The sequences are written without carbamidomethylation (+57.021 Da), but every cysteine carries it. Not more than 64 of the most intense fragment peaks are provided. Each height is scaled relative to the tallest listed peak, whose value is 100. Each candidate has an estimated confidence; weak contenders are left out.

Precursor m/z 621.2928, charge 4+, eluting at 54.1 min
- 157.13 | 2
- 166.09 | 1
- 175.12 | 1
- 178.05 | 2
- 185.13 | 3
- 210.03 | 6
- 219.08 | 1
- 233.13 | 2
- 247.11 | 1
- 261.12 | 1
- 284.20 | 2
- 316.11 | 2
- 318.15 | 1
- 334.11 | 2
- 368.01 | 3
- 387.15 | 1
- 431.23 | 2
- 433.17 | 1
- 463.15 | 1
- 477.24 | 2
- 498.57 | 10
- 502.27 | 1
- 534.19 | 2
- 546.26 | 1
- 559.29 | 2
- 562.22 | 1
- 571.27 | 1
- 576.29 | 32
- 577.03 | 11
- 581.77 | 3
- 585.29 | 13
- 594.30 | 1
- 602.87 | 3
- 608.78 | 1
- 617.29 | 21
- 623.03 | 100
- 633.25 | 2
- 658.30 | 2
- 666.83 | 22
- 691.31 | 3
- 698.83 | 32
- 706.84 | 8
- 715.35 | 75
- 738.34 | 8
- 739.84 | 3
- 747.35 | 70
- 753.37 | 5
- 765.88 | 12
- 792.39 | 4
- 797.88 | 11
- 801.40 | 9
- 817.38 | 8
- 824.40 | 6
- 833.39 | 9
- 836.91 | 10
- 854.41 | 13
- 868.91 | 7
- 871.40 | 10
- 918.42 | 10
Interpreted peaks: 715.35: y12-CH4SO++ | 747.35: y12++ | 698.83: y11++ | 576.29: y4 | 666.83: y11-CH4SO++ | 617.29: b6 | 765.88: y13-CH4SO++ | 797.88: y13++ | 871.40: y7-CH4SO | 836.91: y15-CH4SO++ | 498.57: y12+++ | 801.40: y14-CH4SO++ | 833.39: y14++ | 738.34: y12-H2O++ | 817.38: b8 | 868.91: y15++ | 824.40: y14-H2O++ | 753.37: b8-CH4SO | 581.77: y9++ | 185.13: b2 | 691.31: y5 | 233.13: internal PY-CO | 316.11: internal ADE | 157.13: a2 | 431.23: b4 | 334.11: internal M[Oxidation]AD | 284.20: b3 | 175.12: y1 | 433.17: internal VM[Oxidation]AD | 387.15: internal ADEA | 608.78: y10-NH3++ | 219.08: internal M[Oxidation]A | 546.26: y8++ | 502.27: b5 | 463.15: internal M[Oxidation]ADE | 247.11: internal VM[Oxidation] | 261.12: internal PY | 318.15: internal VM[Oxidation]A
Best match: ALVM[Oxidation]ADEAATPYAARPM[Oxidation]DHYTR
Confidence: 0.99
Runners-up: none in contention
Modified residues: oxidation on M4 and oxidation on M17
Molecular formula: C106H164N30O35S2
Theoretical neutral mass: 2481.1417 Da
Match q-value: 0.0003
Protein match: 3-beta hydroxysteroid dehydrogenase/isomerase domain-containing protein (CHLRE_12g518650v5, A8J664)
Organism: Chlamydomonas reinhardtii
Observed mass: 2481.142 Da
Order taken from the database: A1-L2, Y12-A13, R15-M17, H19-T21

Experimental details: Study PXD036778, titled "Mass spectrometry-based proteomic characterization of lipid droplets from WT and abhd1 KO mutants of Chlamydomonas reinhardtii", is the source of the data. Sample from Chlamydomonas reinhardtii. Conditions of this sample: material: isolated lipid droplets; treatment: nitrogen starvation; genotype: wild type. Proteins were digested with trypsin. For these measurements the instrument was Q Exactive HF.